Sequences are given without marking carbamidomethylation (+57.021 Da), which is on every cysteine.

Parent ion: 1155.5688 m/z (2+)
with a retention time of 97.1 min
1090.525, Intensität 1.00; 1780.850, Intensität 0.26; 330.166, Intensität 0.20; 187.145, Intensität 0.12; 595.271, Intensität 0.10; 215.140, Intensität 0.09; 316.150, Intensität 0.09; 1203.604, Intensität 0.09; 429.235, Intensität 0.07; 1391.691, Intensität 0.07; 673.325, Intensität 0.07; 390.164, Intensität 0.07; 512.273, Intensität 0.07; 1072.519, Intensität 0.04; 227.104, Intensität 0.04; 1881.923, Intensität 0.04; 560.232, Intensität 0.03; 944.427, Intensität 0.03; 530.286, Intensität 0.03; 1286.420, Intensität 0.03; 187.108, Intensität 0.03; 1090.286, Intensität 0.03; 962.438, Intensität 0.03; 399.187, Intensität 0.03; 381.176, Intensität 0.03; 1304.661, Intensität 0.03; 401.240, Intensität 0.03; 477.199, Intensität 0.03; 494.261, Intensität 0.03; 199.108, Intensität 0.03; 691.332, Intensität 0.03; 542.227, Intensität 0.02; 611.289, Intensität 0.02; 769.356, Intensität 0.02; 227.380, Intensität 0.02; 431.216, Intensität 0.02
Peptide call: TIDVTPEYSTLPPEGVDFMAK (0.90)
PTMs: none
Theoretical neutral mass: 2309.1137 Da
Explained intensity: 85%
Bonds covered: 9 of 20
Species: Paracoccus denitrificans
Precursor neutral mass: 2309.123 Da
Residues the ladder does not order: T1-I2, P6-Y8, P12-V16, D17-K21
Assignments: y5 at 611.289, y10 at 1090.525, y11 at 1203.604, y12 at 1304.661, y13 at 1391.691, y16 at 1780.850, b2 at 215.140, b3 at 330.166, b4 at 429.235, b5 at 530.286, y10-H2O at 1072.519, b5-H2O at 512.273, a2 at 187.145, a4 at 401.240, int. TP at 199.108, int. PE at 227.104, int. DVT at 316.150, int. PPEG at 381.176, int. PEY at 390.164, int. PEYS at 477.199, int. PPEGVD at 595.271, int. PEYSTL at 691.332

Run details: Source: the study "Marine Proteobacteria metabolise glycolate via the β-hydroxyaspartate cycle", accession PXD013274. Species: Paracoccus denitrificans PD1222. Proteolysis was carried out with trypsin. MS instrument: Q Exactive.